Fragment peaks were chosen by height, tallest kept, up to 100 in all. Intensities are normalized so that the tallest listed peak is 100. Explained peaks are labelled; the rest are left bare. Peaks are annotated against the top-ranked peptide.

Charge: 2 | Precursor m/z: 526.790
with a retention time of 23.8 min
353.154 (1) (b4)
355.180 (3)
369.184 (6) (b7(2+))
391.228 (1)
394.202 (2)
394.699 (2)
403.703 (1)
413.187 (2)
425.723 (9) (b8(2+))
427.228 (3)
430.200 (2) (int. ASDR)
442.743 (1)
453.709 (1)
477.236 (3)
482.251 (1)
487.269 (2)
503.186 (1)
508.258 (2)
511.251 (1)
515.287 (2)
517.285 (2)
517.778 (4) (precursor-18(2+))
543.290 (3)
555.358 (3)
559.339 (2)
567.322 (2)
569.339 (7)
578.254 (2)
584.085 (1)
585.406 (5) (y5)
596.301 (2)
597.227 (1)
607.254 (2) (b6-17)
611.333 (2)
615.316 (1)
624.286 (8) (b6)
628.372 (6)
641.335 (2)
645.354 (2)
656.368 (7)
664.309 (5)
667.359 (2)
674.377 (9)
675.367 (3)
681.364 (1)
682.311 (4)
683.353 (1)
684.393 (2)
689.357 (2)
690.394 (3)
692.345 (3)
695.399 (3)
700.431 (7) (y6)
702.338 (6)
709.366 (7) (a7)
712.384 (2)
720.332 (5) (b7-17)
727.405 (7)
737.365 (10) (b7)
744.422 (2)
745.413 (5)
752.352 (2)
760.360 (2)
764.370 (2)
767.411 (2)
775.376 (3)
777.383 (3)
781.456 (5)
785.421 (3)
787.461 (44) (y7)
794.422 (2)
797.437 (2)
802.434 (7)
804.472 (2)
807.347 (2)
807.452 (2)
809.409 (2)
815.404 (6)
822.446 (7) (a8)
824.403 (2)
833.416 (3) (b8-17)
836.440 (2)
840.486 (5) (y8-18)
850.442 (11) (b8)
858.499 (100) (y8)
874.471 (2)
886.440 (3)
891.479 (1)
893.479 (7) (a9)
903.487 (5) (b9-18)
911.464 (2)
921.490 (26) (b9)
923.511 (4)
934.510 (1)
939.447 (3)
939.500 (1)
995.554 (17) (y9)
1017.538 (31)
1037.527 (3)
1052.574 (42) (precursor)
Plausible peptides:
1. GHASDRIIAL (near certain, 99%)
Elemental formula: C45H77N15O14
Matched intensity: 58%
Backbone bonds with an ion: 9 of 9
Taxon: Homo sapiens
Neutral mass: 1051.565 Da

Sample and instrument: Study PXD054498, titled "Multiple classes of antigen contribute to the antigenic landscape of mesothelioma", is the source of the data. The sample was taken from Homo sapiens. Conditions of this sample: material: pleural effusion cells; clinical group: epithelioid malignant pleural mesothelioma; extract: HLA class I peptides (W6/32 immunoprecipitation). Protease: none. MS used: Bruker Daltonics timsTOF series.